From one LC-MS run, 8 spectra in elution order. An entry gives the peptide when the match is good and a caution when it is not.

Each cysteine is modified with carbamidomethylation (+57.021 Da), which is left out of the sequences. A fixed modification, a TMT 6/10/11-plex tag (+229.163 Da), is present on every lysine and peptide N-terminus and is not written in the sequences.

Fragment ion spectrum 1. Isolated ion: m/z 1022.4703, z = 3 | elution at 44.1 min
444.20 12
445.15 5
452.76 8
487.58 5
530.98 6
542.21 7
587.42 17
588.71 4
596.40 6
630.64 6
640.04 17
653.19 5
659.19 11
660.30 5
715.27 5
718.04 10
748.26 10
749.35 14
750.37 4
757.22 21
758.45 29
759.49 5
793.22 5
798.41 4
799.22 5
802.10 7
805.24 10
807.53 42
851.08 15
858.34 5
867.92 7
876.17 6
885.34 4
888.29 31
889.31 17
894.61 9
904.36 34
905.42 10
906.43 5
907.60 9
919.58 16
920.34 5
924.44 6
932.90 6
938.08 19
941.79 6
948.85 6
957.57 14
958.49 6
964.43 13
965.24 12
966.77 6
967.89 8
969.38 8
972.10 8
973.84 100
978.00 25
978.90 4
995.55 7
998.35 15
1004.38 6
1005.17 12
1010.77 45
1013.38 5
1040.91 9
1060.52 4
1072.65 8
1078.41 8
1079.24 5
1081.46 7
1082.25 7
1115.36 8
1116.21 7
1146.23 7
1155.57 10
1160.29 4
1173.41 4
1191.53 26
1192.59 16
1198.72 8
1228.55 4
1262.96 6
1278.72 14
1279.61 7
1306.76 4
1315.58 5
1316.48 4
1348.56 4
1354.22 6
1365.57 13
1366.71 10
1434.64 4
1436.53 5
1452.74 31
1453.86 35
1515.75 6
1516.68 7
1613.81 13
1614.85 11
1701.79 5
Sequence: SQSSEGVSSLSSSPSNSLETQSQSLS[Phospho]R, probability 0.55; or SQSSEGVSSLSSSPSNSLETQSQS[Phospho]LSR, probability 0.40
Same sequence; the site is what is uncertain.
Organism: Homo sapiens
Annotation, assuming the first:
| m/z | ion |
|---|---|
| 542.21 | y4 |
| 757.22 | y6 |
| 885.34 | y7 |
| 1115.36 | y9 |
| 1228.55 | y10 |
| 1315.58 | y11 |
| 715.27 | y12(2+) |
| 1516.68 | y13 |
| 807.53 | y14(2+) |
| 851.08 | y15(2+) |
| 894.61 | y16(2+) |
| 938.08 | y17(2+) |
| 1081.46 | y20(2+) |
| 748.26 | b5 |
| 805.24 | b6 |
| 904.36 | b7 |
| 1078.41 | b9 |
| 1191.53 | b10 |
| 1365.57 | b12 |
| 1452.74 | b13 |
| 919.58 | b17(2+) |
| 1040.91 | b19(2+) |
| 1198.72 | b22(2+) |
| 444.20 | y4-98 |
| 653.19 | y5-17 |
| 659.19 | y6-98 |
| 888.29 | y8-98 |
| 969.38 | y8-17 |
| 1515.75 | y14-98 |
| 758.45 | y14-98(2+) |
| 1072.65 | y20-18(2+) |
| 1060.52 | b9-18 |
| 1348.56 | b12-17 |
| 1434.64 | b13-18 |
| 718.04 | b13-18(2+) |
| 660.30 | y6-98 13C |
| 889.31 | y8-98 13C |
| 905.42 | b7 13C |
| 1079.24 | b9 13C |
| 1116.21 | y9 13C |
| 1192.59 | b10 13C |
| 1316.48 | y11 13C |
| 1366.71 | b12 13C |

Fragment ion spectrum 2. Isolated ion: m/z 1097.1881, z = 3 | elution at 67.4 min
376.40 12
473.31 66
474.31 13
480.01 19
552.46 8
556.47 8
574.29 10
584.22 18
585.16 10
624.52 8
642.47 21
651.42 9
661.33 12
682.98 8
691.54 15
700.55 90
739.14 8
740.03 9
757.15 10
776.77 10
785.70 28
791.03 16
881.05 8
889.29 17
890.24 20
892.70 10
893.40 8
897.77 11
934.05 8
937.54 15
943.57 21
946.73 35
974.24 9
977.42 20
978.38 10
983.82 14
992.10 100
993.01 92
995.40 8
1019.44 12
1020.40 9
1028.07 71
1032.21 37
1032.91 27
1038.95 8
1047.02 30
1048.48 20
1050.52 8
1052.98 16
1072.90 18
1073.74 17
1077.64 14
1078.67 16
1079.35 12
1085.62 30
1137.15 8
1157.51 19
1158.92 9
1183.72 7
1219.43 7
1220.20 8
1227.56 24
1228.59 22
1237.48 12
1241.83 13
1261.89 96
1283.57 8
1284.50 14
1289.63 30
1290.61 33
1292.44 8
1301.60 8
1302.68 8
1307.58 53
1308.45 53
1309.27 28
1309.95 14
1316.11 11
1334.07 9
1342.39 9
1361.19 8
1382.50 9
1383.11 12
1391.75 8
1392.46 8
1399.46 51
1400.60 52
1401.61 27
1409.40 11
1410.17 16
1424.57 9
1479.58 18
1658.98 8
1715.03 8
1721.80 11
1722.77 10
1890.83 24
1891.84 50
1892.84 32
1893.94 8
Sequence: TLS[Phospho]PTPASATAPTSQGIPTS[Phospho]DEESTPK, probability 0.45; or TLSPT[Phospho]PASATAPTSQGIPTS[Phospho]DEESTPK, probability 0.30; or TLS[Phospho]PTPASATAPTSQGIPT[Phospho]SDEESTPK, probability 0.05; or something unlisted, probability 0.20
Same sequence; the site is what is uncertain.
Organism: Homo sapiens
Annotation, assuming the first:
| m/z | ion |
|---|---|
| 376.40 | y1 |
| 473.31 | y2 |
| 574.29 | y3 |
| 661.33 | y4 |
| 1302.68 | y9 |
| 1399.46 | y10 |
| 700.55 | y10(2+) |
| 892.70 | y14(2+) |
| 943.57 | y15(2+) |
| 992.10 | y16(2+) |
| 1157.51 | y20(2+) |
| 977.42 | b7 |
| 1307.58 | b11 |
| 1890.83 | b17 |
| 1409.40 | b25(2+) |
| 1284.50 | y9-18 |
| 1301.60 | y10-98 |
| 1382.50 | y10-17 |
| 1183.72 | y21-18(2+) |
| 1219.43 | b10-17 |
| 1289.63 | b11-18 |
| 1137.15 | b21-98(2+) |
| 474.31 | y2 13C |
| 978.38 | b7 13C |
| 1308.45 | b11 13C |

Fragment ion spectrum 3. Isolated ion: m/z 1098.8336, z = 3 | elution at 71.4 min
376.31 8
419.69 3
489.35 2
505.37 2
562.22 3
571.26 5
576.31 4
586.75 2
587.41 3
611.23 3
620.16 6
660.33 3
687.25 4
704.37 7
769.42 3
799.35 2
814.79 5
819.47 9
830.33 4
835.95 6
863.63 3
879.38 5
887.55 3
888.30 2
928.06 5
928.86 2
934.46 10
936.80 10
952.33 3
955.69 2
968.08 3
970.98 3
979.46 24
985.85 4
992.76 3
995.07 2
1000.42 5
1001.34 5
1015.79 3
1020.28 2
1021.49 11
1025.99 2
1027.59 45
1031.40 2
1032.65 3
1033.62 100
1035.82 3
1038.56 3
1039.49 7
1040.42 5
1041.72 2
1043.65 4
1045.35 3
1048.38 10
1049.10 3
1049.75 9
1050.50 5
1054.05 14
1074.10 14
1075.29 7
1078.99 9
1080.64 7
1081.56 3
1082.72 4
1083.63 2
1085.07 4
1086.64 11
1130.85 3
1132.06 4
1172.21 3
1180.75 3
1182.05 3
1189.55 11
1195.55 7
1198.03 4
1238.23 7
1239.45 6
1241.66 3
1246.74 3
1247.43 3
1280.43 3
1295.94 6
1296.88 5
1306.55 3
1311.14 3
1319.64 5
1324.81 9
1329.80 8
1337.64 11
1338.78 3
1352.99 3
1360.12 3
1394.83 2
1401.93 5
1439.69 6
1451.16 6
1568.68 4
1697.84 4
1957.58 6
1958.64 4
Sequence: KLS[Phospho]SS[Phospho]SEPYEEDEFNDDQSIK, probability 0.25; or KLS[Phospho]SSS[Phospho]EPYEEDEFNDDQSIK, probability 0.20; or KLSS[Phospho]S[Phospho]SEPYEEDEFNDDQSIK, probability 0.20; or KLSS[Phospho]SS[Phospho]EPYEEDEFNDDQSIK, probability 0.10; or something unlisted, probability 0.25
Same sequence; the site is what is uncertain.
Annotation, assuming the first:
| m/z | ion |
|---|---|
| 376.31 | y1 |
| 489.35 | y2 |
| 576.31 | y3 |
| 704.37 | y4 |
| 819.47 | y5 |
| 934.46 | y6 |
| 1048.38 | y7 |
| 1195.55 | y8 |
| 1324.81 | y9 |
| 1439.69 | y10 |
| 1568.68 | y11 |
| 1697.84 | y12 |
| 979.46 | y14(2+) |
| 587.41 | b1 |
| 1337.64 | b7 |
| 985.85 | b12(2+) |
| 1360.12 | b18(2+) |
| 769.42 | b3-98 |
| 1319.64 | b7-18 |
| 814.79 | b10-98(2+) |
| 879.38 | b11-98(2+) |
| 936.80 | b12-98(2+) |
| 1001.34 | b13-98(2+) |
| 1132.06 | b15-98(2+) |
| 1189.55 | b16-98(2+) |
| 1311.14 | b18-98(2+) |
| 1338.78 | b7 13C |

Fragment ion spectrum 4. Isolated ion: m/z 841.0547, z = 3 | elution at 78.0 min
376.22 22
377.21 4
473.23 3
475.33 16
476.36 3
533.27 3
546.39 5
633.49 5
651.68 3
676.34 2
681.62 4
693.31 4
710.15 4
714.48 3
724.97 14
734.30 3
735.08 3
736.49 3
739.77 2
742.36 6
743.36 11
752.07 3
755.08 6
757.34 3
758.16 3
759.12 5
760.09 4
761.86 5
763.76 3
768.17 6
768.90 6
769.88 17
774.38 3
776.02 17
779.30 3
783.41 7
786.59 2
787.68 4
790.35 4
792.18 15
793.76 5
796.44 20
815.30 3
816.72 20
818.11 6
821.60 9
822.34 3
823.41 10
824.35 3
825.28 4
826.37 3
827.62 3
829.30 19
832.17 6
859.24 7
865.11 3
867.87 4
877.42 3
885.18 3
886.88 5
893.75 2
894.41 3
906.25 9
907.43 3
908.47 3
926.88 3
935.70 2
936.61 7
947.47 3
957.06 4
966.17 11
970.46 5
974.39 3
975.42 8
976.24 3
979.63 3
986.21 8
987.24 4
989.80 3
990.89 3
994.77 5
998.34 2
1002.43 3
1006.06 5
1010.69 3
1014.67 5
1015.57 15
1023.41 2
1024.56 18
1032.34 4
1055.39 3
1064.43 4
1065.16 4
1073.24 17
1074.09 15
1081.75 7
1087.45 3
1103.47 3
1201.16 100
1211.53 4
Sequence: ESSPLYS[Phospho]PTFS[Phospho]DSTSAVK, probability 0.25; or ESSPLYS[Phospho]PT[Phospho]FSDSTSAVK, probability 0.20; or ESS[Phospho]PLYSPTFS[Phospho]DSTSAVK, probability 0.10; or ESS[Phospho]PLYS[Phospho]PTFSDSTSAVK, probability 0.10; or something unlisted, probability 0.35
Same sequence; the site is what is uncertain.
Annotation, assuming the first:
| m/z | ion |
|---|---|
| 376.22 | y1 |
| 475.33 | y2 |
| 546.39 | y3 |
| 633.49 | y4 |
| 821.60 | y6 |
| 1103.47 | y8 |
| 724.97 | y11(2+) |
| 533.27 | b3 |
| 743.36 | b5 |
| 906.25 | b6 |
| 975.42 | b7-98 or b16-98(2+) |
| 377.21 | y1 13C |
| 476.36 | y2 13C |
| 907.43 | b6 13C |

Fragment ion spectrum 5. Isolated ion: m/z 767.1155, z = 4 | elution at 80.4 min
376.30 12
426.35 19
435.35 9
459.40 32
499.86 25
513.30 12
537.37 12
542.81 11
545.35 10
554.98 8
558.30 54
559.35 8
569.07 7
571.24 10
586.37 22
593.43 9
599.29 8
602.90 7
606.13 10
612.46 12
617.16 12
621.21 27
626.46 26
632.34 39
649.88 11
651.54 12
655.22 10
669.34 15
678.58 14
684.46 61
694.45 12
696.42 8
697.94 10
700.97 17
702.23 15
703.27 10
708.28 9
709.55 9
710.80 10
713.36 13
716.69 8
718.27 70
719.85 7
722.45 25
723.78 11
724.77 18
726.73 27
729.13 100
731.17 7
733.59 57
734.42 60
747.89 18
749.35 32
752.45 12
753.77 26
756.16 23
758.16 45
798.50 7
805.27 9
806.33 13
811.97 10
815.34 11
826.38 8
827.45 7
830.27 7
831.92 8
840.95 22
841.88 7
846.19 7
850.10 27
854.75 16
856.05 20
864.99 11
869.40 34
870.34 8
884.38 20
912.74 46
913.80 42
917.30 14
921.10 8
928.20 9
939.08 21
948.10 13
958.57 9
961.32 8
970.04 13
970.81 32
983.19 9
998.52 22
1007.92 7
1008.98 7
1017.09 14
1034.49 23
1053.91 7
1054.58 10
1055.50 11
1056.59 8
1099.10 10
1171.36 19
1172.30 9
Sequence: SQLPTLEQDGGTQNPVSS[Phospho]PGMSQELR, probability 0.90; or SQLPTLEQDGGTQNPVS[Phospho]SPGMSQELR, probability 0.10
Same sequence; the site is what is uncertain.
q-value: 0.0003
Organism: Homo sapiens
Annotation, assuming the first:
| m/z | ion |
|---|---|
| 545.35 | y4 |
| 632.34 | y5 |
| 917.30 | y8 |
| 459.40 | y8(2+) |
| 1171.36 | y10 |
| 684.46 | y12(2+) |
| 805.27 | y14(2+) |
| 856.05 | y15(2+) |
| 884.38 | y16(2+) |
| 912.74 | y17(2+) |
| 970.81 | y18(2+) |
| 1034.49 | y19(2+) |
| 1099.10 | y20(2+) |
| 558.30 | b3 |
| 655.22 | b4 |
| 869.40 | b6 |
| 998.52 | b7 |
| 850.10 | b14(2+) |
| 948.10 | b16(2+) |
| 961.32 | y18-18(2+) |
| 559.35 | b3 13C |
| 870.34 | b6 13C |
| 1172.30 | y10 13C |

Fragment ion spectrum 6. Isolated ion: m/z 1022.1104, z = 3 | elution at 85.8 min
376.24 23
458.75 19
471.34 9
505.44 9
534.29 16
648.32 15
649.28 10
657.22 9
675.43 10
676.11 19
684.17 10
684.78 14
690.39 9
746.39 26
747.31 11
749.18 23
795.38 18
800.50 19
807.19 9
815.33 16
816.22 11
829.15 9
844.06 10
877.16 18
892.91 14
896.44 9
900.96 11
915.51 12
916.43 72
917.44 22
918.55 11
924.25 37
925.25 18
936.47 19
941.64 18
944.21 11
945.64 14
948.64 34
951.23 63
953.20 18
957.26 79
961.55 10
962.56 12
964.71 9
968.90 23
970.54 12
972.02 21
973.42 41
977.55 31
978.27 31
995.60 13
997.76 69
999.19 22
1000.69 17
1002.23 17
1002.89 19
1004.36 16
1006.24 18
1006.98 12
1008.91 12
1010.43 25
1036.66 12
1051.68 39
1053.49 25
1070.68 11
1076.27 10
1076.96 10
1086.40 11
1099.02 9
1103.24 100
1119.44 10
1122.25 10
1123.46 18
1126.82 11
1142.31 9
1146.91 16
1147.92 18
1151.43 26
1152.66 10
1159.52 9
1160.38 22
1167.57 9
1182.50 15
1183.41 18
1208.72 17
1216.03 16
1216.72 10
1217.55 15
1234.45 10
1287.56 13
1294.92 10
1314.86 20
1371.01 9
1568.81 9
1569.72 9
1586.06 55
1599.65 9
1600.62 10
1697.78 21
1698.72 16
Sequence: LQQFS[Phospho]PLS[Phospho]DYEGQEEEM[Oxidation]NGTK, probability 0.85; or LQQFS[Phospho]PLSDY[Phospho]EGQEEEM[Oxidation]NGTK, probability 0.10
Same sequence; the site is what is uncertain.
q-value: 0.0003
Organism: Homo sapiens
Annotation, assuming the first:
| m/z | ion |
|---|---|
| 376.24 | y1 |
| 534.29 | y3 |
| 648.32 | y4 |
| 795.38 | y5 |
| 924.25 | y6 |
| 1053.49 | y7 |
| 1182.50 | y8 |
| 684.78 | y10(2+) |
| 471.34 | b2 |
| 746.39 | b4 |
| 1010.43 | b6 |
| 1123.46 | b7 |
| 815.33 | b5-98 |
| 1599.65 | b11-98 |
| 800.50 | b11-98(2+) |
| 892.91 | b13-98(2+) |
| 957.26 | b14-98(2+) |
| 1086.40 | b16-98(2+) |
| 1160.38 | y17(2+) or b17-98(2+) |
| 747.31 | b4 13C |
| 925.25 | y6 13C |
| 1600.62 | b11-98 13C |

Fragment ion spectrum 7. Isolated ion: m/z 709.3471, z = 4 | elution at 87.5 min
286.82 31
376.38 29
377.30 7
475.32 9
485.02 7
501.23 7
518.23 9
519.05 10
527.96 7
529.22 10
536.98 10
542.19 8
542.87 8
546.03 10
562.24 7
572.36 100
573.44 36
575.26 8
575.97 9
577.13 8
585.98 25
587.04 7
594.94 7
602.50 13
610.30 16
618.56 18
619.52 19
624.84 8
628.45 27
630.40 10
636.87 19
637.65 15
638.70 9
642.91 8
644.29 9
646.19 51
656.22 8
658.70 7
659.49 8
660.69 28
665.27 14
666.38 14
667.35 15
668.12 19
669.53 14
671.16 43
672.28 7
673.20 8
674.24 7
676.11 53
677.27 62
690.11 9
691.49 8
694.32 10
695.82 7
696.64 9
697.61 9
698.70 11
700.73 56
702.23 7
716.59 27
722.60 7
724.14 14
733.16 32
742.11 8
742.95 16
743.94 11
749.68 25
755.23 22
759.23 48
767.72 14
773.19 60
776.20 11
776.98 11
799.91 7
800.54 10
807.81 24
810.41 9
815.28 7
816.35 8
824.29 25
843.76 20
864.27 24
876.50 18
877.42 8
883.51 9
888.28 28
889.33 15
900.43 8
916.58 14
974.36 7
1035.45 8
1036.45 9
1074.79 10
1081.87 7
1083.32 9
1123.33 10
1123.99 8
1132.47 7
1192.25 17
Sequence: EVATEEFNSDISLSDNTT[Phospho]PVK, probability 0.60; or EVATEEFNSDISLSDNT[Phospho]TPVK, probability 0.25; or EVATEEFNS[Phospho]DISLSDNTTPVK, probability 0.05
Same sequence; the site is what is uncertain.
Organism: Homo sapiens
Annotation, assuming the first:
| m/z | ion |
|---|---|
| 376.38 | y1 |
| 475.32 | y2 |
| 572.36 | y3 |
| 286.82 | y3(2+) |
| 542.19 | y7(2+) |
| 799.91 | y12(2+) |
| 900.43 | y14(2+) |
| 529.22 | b3 |
| 630.40 | b4 |
| 759.23 | b5 |
| 888.28 | b6 |
| 1035.45 | b7 |
| 676.11 | b10(2+) |
| 733.16 | b11(2+) |
| 776.20 | b12(2+) |
| 876.50 | b14(2+) |
| 501.23 | a3 |
| 1083.32 | y7 or b18-98(2+) |
| 573.44 | y3 13C |
| 889.33 | b6 13C |

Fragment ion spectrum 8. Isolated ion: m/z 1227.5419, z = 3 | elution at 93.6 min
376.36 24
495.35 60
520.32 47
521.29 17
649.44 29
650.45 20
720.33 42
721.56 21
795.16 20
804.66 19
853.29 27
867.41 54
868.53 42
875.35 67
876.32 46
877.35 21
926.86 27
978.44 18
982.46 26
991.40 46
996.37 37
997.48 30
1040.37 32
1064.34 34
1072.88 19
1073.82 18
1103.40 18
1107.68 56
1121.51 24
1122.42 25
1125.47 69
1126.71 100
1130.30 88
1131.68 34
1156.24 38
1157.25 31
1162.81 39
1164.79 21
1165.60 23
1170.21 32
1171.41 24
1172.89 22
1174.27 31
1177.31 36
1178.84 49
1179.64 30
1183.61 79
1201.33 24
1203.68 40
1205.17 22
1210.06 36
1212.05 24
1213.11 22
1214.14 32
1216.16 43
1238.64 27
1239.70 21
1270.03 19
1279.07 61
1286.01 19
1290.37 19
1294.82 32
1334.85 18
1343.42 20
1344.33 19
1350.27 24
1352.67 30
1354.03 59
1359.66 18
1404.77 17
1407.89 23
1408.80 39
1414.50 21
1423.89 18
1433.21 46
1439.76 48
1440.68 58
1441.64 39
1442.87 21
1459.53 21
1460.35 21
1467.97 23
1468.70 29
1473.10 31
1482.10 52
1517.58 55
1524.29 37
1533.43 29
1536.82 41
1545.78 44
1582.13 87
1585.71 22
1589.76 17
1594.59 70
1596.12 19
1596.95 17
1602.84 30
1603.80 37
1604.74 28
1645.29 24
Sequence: QHPPADSS[Phospho]VTMEDMNEYSNIEEFAEGSK, probability 0.40; or QHPPADSSVT[Phospho]MEDMNEYSNIEEFAEGSK, probability 0.30; or QHPPADS[Phospho]SVTMEDMNEYSNIEEFAEGSK, probability 0.30
Same sequence; the site is what is uncertain.
Organism: Homo sapiens
Annotation, assuming the first:
| m/z | ion |
|---|---|
| 376.36 | y1 |
| 520.32 | y3 |
| 649.44 | y4 |
| 720.33 | y5 |
| 867.41 | y6 |
| 996.37 | y7 |
| 1125.47 | y8 |
| 1238.64 | y9 |
| 1352.67 | y10 |
| 1439.76 | y11 |
| 1602.84 | y12 |
| 495.35 | b2 |
| 875.35 | b6 |
| 1589.76 | b12 |
| 853.29 | b13(2+) |
| 1040.37 | b16(2+) |
| 1121.51 | b17(2+) |
| 1164.79 | b18(2+) |
| 1343.42 | b21(2+) |
| 1407.89 | b22(2+) |
| 978.44 | y7-18 |
| 1585.71 | y12-17 |
| 926.86 | b15-98(2+) |
| 1072.88 | b17-98(2+) |
| 1172.89 | b19-98(2+) |
| 521.29 | y3 13C |
| 876.32 | b6 13C |
| 1239.70 | y9 13C |
| 1603.80 | y12 13C |

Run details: The sample analysed here came from Homo sapiens. The study examines how short (3 h) amino acid withdrawal remodels the phosphoproteome of cytosolic and nuclear fractions of HEK293T cells. Fractionated samples from fed and starved cells were combined by TMT labelling, enriched for phosphopeptides and split into high-pH fractions. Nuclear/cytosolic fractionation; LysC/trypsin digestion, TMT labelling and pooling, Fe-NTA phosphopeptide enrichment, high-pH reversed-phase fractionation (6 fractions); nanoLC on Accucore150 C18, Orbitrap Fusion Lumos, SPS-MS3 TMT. Experimental condition: strain: HEK293T; material: cells; extract: phosphopeptide enrichment (Fe-NTA); fraction: 4. Proteins were digested with trypsin. Recorded with CID fragmentation (instrument: Orbitrap Fusion Lumos). Fragment masses are of low resolution, good to about 0.5 m/z.